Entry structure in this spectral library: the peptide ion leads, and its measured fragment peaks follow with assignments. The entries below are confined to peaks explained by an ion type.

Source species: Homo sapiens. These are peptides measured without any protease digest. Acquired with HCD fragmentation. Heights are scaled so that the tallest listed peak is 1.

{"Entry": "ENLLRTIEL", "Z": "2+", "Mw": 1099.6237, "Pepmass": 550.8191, "msms": [[102.05, 0.70, "a1"], [132.10, 0.81, "y1"], [216.10, 0.25, "a2"], [226.08, 0.49, "b2-H2O"], [243.13, 0.88, "y2-H2O"], [244.09, 0.57, "b2"], [339.17, 0.27, "b3-H2O"], [608.35, 0.25, "b5-H2O"], [613.37, 0.29, "y5-H2O"], [631.38, 0.48, "y5"], [710.38, 0.19, "b6-NH3"], [726.45, 0.28, "y6-H2O"], [727.41, 0.35, "b6"], [744.46, 1.00, "y6"], [822.48, 0.19, "b7-H2O"], [857.54, 0.65, "y7"], [969.54, 0.19, "b8"], [971.59, 0.21, "y8"]]}
Confidence in the match: secure, 99%